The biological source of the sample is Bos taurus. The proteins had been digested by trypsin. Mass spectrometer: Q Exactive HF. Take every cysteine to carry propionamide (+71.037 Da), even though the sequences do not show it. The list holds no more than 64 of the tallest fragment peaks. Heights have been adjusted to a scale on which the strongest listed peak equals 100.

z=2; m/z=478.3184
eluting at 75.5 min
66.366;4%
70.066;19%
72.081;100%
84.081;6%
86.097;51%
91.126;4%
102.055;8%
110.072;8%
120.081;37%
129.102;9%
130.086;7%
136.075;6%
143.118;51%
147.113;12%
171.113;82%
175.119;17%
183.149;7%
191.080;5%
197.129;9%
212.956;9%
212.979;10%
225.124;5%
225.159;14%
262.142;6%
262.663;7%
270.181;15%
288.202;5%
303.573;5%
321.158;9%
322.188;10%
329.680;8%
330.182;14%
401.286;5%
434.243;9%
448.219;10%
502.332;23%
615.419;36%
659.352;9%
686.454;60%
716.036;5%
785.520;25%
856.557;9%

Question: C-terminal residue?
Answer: Arginine [R].

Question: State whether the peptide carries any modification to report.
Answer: No reportable modification.

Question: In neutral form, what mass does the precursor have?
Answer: It is 954.622 Da, since (m/z − 1.00728) × 2 gives that value.

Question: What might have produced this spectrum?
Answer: VAVALTLLR - high, 99%

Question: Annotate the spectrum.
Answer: 175.119 = y1, 288.202 = y2, 401.286 = y3, 502.332 = y4, 615.419 = y5, 686.454 = y6, 785.520 = y7, 856.557 = y8, 171.113 = b2, 270.181 = b3, 143.118 = a2, 72.081 = imm V, 86.097 = imm L/I

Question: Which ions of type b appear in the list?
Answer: b2 and b3.

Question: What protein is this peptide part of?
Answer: Cytochrome P450 family 4 subfamily F member 22 (CYP4F22, A0A3Q1LWX7), residues 487 to 495; it is shared, with other genes numbering 4.

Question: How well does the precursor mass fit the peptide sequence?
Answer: Calculated m/z: 478.3186; error: -0.4 ppm.

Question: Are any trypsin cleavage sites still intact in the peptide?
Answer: No missed sites.